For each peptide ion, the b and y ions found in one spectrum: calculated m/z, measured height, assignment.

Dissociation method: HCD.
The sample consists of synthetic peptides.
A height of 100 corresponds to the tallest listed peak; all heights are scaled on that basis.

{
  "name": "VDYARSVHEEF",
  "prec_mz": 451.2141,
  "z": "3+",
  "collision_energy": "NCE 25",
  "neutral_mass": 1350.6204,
  "peakList": {"791.405": [1, "b7"], "692.336": [3, "b6"], "626.783": [100, "y10^2"], "593.778": [7, "b10^2"], "569.270": [44, "y9^2"], "561.230": [3, "y4"], "529.257": [3, "b9^2"], "487.738": [5, "y8^2"], "464.735": [3, "b8^2"], "424.171": [1, "y3"], "295.129": [1, "y2"], "215.103": [8, "b2"], "166.086": [8, "y1"]}
}

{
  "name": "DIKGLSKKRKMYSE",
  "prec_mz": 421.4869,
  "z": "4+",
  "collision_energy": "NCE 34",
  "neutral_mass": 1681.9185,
  "peakList": {"727.911": [3, "y12^2"], "663.864": [21, "y11^2"], "578.811": [13, "y9^2"], "535.295": [8, "y8^2"], "527.319": [8, "b5"], "523.304": [4, "y13^3"], "512.629": [13, "b13^3"], "485.610": [18, "y12^3"], "483.618": [7, "b12^3"], "471.247": [8, "y7^2"], "442.911": [6, "y11^3"], "429.264": [2, "b11^3"], "414.235": [9, "b4"], "235.092": [13, "y2"], "229.118": [9, "b2"], "148.060": [100, "y1"]}
}

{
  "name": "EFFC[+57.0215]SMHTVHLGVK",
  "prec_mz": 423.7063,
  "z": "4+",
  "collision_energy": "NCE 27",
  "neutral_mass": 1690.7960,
  "peakList": {"890.521": [4, "y8"], "753.462": [16, "y7"], "652.414": [6, "y6"], "634.816": [63, "y11^2"], "554.800": [60, "y10^2"], "553.346": [18, "y5"], "511.284": [15, "y9^2"], "472.569": [61, "y12^3"], "445.764": [33, "y8^2"], "423.546": [100, "y11^3"], "416.287": [23, "y4"], "377.235": [5, "y7^2"], "370.203": [37, "y10^3"], "341.192": [3, "y9^3"], "303.203": [17, "y3"], "297.512": [5, "y8^3"], "277.176": [4, "y5^2"], "147.113": [38, "y1"]}
}

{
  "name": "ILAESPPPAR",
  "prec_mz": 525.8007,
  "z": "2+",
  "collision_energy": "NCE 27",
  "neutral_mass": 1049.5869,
  "peakList": {"937.510": [6, "y9"], "824.426": [100, "y8"], "753.389": [32, "y7"], "624.346": [56, "y6"], "611.340": [1, "b6"], "537.314": [81, "y5"], "514.287": [6, "b5"], "469.259": [7, "y9^2"], "440.262": [11, "y4"], "427.255": [9, "b4"], "412.717": [2, "y8^2"], "343.209": [3, "y3"], "312.677": [9, "y6^2"], "298.213": [19, "b3"], "269.161": [10, "y5^2"], "227.175": [59, "b2"], "175.119": [2, "y1"]}
}

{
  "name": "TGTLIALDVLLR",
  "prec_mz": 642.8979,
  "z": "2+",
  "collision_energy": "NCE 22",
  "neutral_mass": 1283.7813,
  "peakList": {"1126.719": [1, "y10"], "1110.677": [1, "b11"], "1025.672": [10, "y9"], "997.593": [3, "b10"], "912.588": [45, "y8"], "884.509": [3, "b9"], "799.504": [100, "y7"], "785.440": [3, "b8"], "728.466": [35, "y6"], "670.413": [7, "b7"], "615.382": [26, "y5"], "563.863": [5, "y10^2"], "557.329": [15, "b6"], "513.340": [3, "y9^2"], "500.355": [6, "y4"], "486.292": [34, "b5"], "456.797": [1, "y8^2"], "401.287": [6, "y3"], "373.208": [28, "b4"], "288.203": [11, "y2"], "260.124": [17, "b3"], "175.119": [6, "y1"], "159.076": [2, "b2"]}
}

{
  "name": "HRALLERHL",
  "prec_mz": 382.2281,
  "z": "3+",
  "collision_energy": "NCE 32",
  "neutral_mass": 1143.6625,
  "peakList": {"876.516": [9, "b7"], "851.510": [7, "y7"], "780.473": [7, "y6"], "720.415": [27, "b6"], "667.389": [57, "y5"], "591.373": [20, "b5"], "554.305": [100, "y4"], "507.291": [18, "b8^2"], "504.309": [22, "y8^2"], "478.288": [72, "b4"], "438.762": [81, "b7^2"], "426.259": [5, "y7^2"], "425.262": [35, "y3"], "365.204": [33, "b3"], "360.711": [12, "b6^2"], "334.198": [5, "y5^2"], "296.190": [12, "b5^2"], "294.167": [35, "b2"], "277.656": [7, "y4^2"], "269.161": [33, "y2"], "239.648": [35, "b4^2"], "213.135": [2, "y3^2"], "183.106": [37, "b3^2"], "147.587": [59, "b2^2"], "132.102": [27, "y1"]}
}

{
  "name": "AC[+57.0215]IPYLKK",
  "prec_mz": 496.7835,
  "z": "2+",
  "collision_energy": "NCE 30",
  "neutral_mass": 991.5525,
  "peakList": {"921.523": [2, "y7"], "761.492": [34, "y6"], "648.408": [100, "y5"], "551.355": [5, "y4"], "461.265": [6, "y7^2"], "388.292": [8, "y3"], "381.250": [2, "y6^2"], "345.159": [7, "b3"], "324.708": [3, "y5^2"], "275.208": [10, "y2"], "232.075": [91, "b2"], "147.113": [5, "y1"]}
}

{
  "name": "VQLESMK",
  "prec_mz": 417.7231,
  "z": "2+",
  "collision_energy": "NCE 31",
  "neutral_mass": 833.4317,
  "peakList": {"735.371": [24, "y6"], "607.312": [100, "y5"], "494.228": [23, "y4"], "365.185": [50, "y3"], "278.153": [22, "y2"], "228.134": [33, "b2"], "147.113": [35, "y1"]}
}

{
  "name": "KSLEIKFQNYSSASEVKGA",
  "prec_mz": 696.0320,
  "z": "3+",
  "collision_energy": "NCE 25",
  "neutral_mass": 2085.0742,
  "peakList": {"979.497": [100, "y18^2"], "935.981": [33, "y17^2"], "906.462": [100, "b16^2"], "856.928": [100, "b15^2"], "835.416": [67, "y9"], "748.384": [33, "y8"], "661.352": [33, "y7"], "626.340": [17, "b10^2"], "590.314": [33, "y6"], "571.345": [50, "b5"], "374.240": [33, "y4"], "275.171": [83, "y3"]}
}

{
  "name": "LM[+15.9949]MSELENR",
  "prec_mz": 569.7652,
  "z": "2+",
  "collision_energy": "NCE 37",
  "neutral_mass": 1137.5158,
  "peakList": {"1025.439": [3, "y8"], "878.404": [100, "y7"], "747.363": [59, "y6"], "660.331": [15, "y5"], "531.289": [23, "y4"], "418.204": [11, "y3"], "392.167": [2, "b3"], "289.162": [25, "y2"], "261.127": [21, "b2"], "175.119": [26, "y1"]}
}

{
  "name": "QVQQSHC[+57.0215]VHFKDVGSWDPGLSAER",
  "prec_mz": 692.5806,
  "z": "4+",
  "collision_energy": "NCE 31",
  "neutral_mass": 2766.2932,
  "peakList": {"1174.549": [2, "y11"], "1104.500": [1, "b9"], "1030.495": [3, "y9"], "1019.963": [5, "b17^2"], "967.441": [3, "b8"], "962.450": [2, "b16^2"], "900.937": [2, "y16^2"], "869.410": [2, "b15^2"], "868.373": [2, "b7"], "844.416": [8, "y8"], "825.894": [2, "b14^2"], "797.383": [3, "b13^2"], "747.849": [3, "b12^2"], "729.389": [100, "y7"], "708.342": [1, "b6"], "690.336": [3, "b11^2"], "687.327": [4, "y18^3"], "632.336": [49, "y6"], "626.288": [3, "b10^2"], "575.315": [18, "y5"], "571.283": [1, "b5"], "555.274": [2, "y15^3"], "462.231": [34, "y4"], "422.712": [3, "y8^2"], "375.199": [7, "y3"], "365.198": [66, "y7^2"], "356.193": [5, "b3"], "304.162": [2, "y2"], "228.134": [6, "b2"], "175.119": [12, "y1"]}
}

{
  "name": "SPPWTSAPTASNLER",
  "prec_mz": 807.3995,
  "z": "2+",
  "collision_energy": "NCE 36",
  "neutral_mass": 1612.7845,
  "peakList": {"1429.707": [63, "y13"], "1332.654": [23, "y12"], "1146.575": [57, "y11"], "1045.527": [57, "y10"], "958.495": [32, "y9"], "887.458": [100, "y8"], "790.405": [5, "y7"], "763.884": [28, "y14^2"], "727.341": [3, "b7"], "715.357": [3, "y13^2"], "689.358": [6, "y6"], "618.321": [6, "y5"], "569.272": [4, "b5"], "531.289": [3, "y4"], "468.224": [6, "b4"], "444.233": [4, "y8^2"], "417.246": [3, "y3"], "304.162": [2, "y2"], "282.145": [21, "b3"], "185.092": [39, "b2"], "175.119": [20, "y1"]}
}

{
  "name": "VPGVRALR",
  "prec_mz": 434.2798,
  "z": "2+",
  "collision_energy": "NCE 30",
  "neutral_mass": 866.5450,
  "peakList": {"768.484": [8, "y7"], "693.441": [14, "b7"], "671.431": [6, "y6"], "580.357": [4, "b6"], "515.341": [4, "y4"], "509.319": [4, "b5"], "384.746": [100, "y7^2"], "359.240": [5, "y3"], "336.219": [6, "y6^2"], "307.708": [3, "y5^2"], "288.203": [1, "y2"], "254.150": [3, "b3"], "197.128": [4, "b2"], "175.119": [39, "y1"]}
}